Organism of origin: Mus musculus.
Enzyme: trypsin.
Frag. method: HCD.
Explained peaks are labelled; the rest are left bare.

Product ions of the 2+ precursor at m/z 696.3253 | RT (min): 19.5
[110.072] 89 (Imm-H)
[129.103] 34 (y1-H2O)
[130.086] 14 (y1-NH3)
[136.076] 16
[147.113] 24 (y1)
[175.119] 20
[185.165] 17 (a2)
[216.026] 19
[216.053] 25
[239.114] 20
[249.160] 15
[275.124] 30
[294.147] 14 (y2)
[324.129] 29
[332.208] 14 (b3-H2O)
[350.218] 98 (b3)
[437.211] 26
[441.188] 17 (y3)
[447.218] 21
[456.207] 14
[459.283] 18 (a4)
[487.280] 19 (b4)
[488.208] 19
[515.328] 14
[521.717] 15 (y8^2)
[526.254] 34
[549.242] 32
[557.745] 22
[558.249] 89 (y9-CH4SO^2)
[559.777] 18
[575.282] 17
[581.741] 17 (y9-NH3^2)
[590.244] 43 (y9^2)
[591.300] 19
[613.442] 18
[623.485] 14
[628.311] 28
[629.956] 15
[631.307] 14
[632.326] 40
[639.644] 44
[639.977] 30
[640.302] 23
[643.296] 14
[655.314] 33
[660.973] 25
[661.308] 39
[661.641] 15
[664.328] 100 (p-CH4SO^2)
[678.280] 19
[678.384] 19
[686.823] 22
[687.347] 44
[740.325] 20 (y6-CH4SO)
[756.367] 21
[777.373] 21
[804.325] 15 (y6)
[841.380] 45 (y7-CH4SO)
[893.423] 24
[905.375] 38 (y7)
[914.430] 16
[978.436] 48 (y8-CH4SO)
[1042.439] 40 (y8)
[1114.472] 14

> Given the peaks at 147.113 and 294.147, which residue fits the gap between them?
The spacing comes out at 147.034. That corresponds to methionine (M) with oxidation, residue mass 147.035.

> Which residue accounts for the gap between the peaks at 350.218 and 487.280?
Measured gap 137.062 versus residue mass 137.059: a match to histidine (H).

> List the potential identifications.
IVHHTSFEM[Oxidation]M[Oxidation]K
Probability correct: 99%
Competing matches: -